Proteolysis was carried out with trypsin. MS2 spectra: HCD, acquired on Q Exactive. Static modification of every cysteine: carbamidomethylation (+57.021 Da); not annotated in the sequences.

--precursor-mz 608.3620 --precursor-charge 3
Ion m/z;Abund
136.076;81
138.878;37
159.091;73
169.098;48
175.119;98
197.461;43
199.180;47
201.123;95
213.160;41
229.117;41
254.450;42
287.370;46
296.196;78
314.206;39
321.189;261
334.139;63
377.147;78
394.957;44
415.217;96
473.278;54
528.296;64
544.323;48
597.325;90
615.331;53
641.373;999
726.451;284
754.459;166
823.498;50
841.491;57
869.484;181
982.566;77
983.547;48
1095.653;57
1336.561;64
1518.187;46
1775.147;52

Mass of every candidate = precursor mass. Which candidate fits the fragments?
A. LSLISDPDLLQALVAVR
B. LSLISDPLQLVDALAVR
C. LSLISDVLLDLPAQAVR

C, namely LSLISDVLLDLPAQAVR. Matched b and y ions: 3 for A, 3 for B and 12 for C.

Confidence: 0.99
Explained peaks: 169.098 = int. PA | 175.119 = y1 | 201.123 = b2 | 213.160 = int. VL | 229.117 = int. LD | 296.196 = b3-H2O | 314.206 = b3 | 321.189 = y6++ | 415.217 = int. ISDV | 473.278 = y4 | 544.323 = y5 | 641.373 = y6 | 754.459 = y7 | 823.498 = b8-H2O | 841.491 = b8 | 869.484 = y8 | 982.566 = y9 | 1095.653 = y10